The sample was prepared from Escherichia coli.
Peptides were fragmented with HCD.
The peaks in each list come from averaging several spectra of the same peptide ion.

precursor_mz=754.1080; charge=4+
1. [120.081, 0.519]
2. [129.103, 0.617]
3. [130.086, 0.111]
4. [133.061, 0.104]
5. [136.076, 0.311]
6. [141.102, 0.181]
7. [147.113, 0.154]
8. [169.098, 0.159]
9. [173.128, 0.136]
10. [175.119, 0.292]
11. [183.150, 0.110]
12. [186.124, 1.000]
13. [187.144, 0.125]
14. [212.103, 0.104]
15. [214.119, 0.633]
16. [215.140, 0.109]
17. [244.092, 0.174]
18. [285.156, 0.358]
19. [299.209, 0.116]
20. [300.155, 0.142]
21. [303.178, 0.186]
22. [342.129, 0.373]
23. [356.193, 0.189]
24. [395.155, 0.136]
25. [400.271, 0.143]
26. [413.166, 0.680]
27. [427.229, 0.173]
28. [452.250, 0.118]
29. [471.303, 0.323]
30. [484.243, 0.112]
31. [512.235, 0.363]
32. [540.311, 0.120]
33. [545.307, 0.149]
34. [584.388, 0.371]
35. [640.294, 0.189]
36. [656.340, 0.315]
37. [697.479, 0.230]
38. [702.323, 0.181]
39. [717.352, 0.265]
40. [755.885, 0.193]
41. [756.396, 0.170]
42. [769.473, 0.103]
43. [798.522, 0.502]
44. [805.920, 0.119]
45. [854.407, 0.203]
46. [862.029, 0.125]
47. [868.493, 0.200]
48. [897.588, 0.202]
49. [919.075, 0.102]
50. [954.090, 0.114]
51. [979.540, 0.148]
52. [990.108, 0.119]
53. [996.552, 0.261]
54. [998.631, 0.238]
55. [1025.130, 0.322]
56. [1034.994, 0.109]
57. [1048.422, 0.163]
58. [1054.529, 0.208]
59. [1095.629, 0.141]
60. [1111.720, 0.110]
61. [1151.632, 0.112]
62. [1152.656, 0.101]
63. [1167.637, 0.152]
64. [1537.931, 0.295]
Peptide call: KDC[Carbamidomethyl]QAVC[Carbamidomethyl]DALNEVGQSALSLHGDLEQR, probability 0.90
Chemical formula: C122H201N39O46S2; Cleavages seen: 9 of 26; Protein match: ATP-dependent RNA helicase DbpA (dbpA, P21693); Location: 252-278; Organism: Escherichia coli; Order not fixed by the main ion series: K1-V6, C7-A9, L10-V13, G14-L18, S19-L20, G22-D23, L24-E25
Fragment ions:
y1	175.119
y2	303.178
y4	545.307
b6	702.323
y6	717.352
y14²⁺	755.885
y14²⁺ M+1	756.396
y7	854.407
b9	1048.422
y9	1054.529